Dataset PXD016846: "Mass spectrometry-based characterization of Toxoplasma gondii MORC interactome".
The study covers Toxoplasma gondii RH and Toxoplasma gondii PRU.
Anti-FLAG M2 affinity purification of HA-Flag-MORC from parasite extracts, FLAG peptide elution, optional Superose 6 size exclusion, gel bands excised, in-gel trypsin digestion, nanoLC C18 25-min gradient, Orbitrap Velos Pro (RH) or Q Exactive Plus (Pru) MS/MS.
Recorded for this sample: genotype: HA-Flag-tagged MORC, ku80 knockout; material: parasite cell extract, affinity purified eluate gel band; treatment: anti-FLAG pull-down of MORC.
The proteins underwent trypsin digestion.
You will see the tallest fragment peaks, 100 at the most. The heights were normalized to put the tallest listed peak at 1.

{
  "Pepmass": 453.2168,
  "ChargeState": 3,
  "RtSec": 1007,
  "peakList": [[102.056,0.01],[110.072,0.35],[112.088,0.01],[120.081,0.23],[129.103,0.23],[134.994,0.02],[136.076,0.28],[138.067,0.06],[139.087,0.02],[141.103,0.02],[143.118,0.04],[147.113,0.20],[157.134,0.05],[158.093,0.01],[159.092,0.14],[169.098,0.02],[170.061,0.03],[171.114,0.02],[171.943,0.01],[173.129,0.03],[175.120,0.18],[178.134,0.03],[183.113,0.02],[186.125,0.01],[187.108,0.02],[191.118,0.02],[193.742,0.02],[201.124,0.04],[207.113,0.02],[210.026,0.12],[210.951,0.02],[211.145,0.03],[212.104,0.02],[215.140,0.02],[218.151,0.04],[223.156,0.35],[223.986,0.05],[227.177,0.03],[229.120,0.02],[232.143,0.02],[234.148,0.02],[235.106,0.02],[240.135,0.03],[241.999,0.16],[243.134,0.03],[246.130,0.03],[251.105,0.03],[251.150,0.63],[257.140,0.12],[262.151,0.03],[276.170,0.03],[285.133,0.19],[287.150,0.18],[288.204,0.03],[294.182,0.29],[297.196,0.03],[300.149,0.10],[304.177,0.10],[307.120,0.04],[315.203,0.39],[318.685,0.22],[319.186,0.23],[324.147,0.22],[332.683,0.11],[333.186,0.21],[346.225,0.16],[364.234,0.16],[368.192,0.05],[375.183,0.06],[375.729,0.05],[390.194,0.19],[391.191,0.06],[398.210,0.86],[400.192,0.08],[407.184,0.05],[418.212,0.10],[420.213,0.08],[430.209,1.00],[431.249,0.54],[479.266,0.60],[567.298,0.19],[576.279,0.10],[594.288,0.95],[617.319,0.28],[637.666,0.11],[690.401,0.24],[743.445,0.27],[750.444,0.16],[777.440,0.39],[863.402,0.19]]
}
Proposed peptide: HLLDDM(ox)WHFK
Chance of being right: 99%
Other candidates: none in contention
Explained intensity: 37%; Backbone bonds with an ion: 7 of 9; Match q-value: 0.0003; Organism: Toxoplasma gondii
Ion assignments:
y(1): 147.113
y(2): 294.182
y(4): 617.319
b(2): 251.150
b(3): 364.234
b(4): 479.266
b(4)^2: 240.135
b(5): 594.288
y(1)-18: 129.103
y(2)-18: 276.170
b(3)-18: 346.225
b(5)-18: 576.279
b(7)-64: 863.402
a(2): 223.156
immonium H: 110.072
immonium F: 120.081
immonium W: 159.092